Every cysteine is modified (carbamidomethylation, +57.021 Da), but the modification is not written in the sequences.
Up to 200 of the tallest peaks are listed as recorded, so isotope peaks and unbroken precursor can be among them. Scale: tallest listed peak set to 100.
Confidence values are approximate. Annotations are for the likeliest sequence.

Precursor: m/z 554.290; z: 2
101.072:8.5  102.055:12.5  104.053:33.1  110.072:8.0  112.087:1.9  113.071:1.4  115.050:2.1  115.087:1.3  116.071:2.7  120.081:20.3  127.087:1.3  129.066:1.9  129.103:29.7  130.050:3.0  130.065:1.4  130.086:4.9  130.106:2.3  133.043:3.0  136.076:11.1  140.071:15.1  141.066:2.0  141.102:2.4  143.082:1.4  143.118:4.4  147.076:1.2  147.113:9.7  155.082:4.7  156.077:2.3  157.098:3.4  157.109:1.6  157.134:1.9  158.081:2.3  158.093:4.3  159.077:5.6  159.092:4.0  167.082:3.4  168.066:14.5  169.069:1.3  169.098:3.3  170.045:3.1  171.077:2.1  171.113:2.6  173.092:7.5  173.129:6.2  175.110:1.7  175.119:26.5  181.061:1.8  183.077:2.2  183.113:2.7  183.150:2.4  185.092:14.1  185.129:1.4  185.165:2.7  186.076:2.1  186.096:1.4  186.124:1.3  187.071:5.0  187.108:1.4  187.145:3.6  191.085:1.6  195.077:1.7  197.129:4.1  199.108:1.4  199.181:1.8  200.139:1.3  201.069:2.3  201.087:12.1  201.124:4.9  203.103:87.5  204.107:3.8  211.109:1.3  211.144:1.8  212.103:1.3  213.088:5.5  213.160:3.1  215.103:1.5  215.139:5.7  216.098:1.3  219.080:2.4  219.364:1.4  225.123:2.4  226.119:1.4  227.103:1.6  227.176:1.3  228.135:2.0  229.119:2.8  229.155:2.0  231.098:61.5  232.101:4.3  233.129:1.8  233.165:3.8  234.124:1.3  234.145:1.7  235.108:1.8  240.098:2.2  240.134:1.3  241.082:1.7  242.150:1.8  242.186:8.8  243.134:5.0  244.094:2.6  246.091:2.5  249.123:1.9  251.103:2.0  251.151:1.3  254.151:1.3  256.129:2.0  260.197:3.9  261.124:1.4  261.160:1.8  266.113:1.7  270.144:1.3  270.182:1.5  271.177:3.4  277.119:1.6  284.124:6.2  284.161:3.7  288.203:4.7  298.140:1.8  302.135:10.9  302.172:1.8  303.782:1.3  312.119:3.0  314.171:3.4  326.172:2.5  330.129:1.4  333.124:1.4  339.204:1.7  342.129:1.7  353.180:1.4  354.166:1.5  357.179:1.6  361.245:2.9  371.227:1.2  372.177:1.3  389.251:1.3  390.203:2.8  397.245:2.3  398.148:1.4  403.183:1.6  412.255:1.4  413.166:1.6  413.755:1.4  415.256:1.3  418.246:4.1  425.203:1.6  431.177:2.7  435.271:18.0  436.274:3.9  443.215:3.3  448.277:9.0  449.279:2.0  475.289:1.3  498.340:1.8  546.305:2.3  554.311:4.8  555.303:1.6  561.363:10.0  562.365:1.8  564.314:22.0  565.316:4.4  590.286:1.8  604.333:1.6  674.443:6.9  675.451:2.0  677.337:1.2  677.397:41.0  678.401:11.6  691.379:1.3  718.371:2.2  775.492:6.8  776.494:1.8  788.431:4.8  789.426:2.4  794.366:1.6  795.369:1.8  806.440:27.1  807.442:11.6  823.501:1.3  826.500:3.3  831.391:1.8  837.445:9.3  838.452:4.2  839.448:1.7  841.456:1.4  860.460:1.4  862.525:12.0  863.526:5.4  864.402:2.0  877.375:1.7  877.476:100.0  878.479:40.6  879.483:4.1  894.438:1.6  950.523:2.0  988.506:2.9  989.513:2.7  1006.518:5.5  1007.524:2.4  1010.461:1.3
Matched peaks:
ion	m/z
y1 +R	175.119
y2 +L	288.203
y3 +F	435.271
y4 +E	564.314
y5 +L	677.397
y5++	339.204
y6 +E	806.440
y7 +A	877.476
y8 +E	1006.518
b2 +TE	231.098
b3 +A	302.135
b4 +E	431.177
y1-H2O	157.109
y1-NH3	158.093
y2-NH3	271.177
y3-NH3	418.246
y4-H2O	546.305
y6-H2O	788.431
y8-H2O	988.506
b2-H2O	213.088
b3-H2O	284.124
b4-H2O	413.166
a2	203.103
a4	403.183
internal-EA-CO	173.092
internal-EA-H2O	183.077
internal-EA	201.087
internal-EL-CO	215.139
internal-EL-H2O	225.123
internal-FL-CO	233.165
internal-EL	243.134
internal-EF-CO	249.123
internal-FL	261.160
internal-EF	277.119
internal-EAE-H2O	312.119
internal-AEL	314.171
internal-EAE	330.129
internal-ELE-H2O	354.166
internal-ELE	372.177
internal-LEF	390.203
internal-EAEL	443.215
Imm-E	102.055
Imm-R-NH3	112.087
Imm-F	120.081
a2 isotope	204.107
b2 isotope	232.101
y3 isotope	436.274
y4 isotope	565.316
y5 isotope	678.401
y6 isotope	807.442
y7 isotope	878.479
y7 2nd isotope	879.483
y8-H2O isotope	989.513
y8 isotope	1007.524
Proposed peptides:
1) TEAELEFLR (0.99)
Modifications: none | Share of listed intensity explained: 56% | From protein: Major antigen-like (LOC116302482, A0A6P8ILJ0) | Residues: 341-349 | Order taken from the database: none

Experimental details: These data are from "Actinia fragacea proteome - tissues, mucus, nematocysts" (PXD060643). The sample was prepared from Actinia fragacea. Recorded for this sample: extract: SDT buffer protein extract, trypsin digest. The proteins were cleaved with trypsin. These are HCD spectra acquired on Q Exactive HF.